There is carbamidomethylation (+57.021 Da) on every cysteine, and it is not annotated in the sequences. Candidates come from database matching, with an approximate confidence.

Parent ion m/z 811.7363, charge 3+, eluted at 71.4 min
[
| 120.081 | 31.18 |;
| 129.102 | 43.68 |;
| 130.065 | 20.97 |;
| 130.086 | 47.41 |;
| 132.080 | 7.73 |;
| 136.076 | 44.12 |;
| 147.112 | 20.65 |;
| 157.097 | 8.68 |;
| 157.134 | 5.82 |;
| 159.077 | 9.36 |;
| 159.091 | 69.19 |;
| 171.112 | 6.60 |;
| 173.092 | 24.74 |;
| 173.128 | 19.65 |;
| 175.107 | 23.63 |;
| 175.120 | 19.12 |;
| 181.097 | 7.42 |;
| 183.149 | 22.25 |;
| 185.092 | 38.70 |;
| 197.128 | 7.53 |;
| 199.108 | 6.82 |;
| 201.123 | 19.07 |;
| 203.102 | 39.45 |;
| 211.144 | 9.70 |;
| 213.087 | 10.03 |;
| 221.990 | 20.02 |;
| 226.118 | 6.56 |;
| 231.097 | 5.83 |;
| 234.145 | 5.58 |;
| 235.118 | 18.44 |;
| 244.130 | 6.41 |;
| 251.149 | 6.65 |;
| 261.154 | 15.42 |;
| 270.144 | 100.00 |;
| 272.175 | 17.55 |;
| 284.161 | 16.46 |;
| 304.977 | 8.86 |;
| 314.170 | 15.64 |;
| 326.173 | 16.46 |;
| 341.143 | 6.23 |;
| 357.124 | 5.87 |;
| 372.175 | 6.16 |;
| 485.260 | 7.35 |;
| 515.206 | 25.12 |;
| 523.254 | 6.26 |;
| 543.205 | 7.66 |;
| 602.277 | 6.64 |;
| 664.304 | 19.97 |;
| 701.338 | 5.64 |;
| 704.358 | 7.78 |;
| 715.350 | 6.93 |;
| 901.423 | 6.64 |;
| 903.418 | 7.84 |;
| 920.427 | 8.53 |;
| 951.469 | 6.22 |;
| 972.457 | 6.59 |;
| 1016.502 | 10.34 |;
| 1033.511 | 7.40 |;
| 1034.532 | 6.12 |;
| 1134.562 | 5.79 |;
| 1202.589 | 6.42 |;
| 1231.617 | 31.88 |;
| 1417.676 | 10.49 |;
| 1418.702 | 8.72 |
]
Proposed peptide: TTVTEPHHIWPTLTDEEWIK [almost certain]
Modifications: none
Precursor mass error: -5.8 ppm
Intensity explained: 39%
Bonds covered: 10 of 19
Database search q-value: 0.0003
Protein match: Pre-mRNA-processing-splicing factor 8 (Prpf8, Q99PV0)
Species: Mus musculus
Observed mass: 2432.187 Da
Order taken from the database: V3-E5, P6-H8, T14-D15, E16-I19
Fragment ions: 129.102 [y1-H2O], 130.086 [y1-NH3], 147.112 [y1], 159.091 [Imm-W], 175.107 [a2], 185.092 [b2-H2O], 203.102 [b2], 284.161 [b3-H2O], 372.175 [int. PHH], 485.260 [int. PHHI], 704.358 [y5], 903.418 [b8], 920.427 [y7], 951.469 [y15++], 1016.502 [b9], 1033.511 [y8], 1134.562 [y9], 1202.589 [b10], 1231.617 [y10], 1417.676 [y11]

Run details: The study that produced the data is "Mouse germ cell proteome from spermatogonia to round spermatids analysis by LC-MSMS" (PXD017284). This sample is of Mus musculus origin. Conditions of this sample: material: male germ cells; fraction: fraction 2. Proteolytic enzyme: trypsin. The spectra come from Q Exactive HF, and fragmentation was by HCD.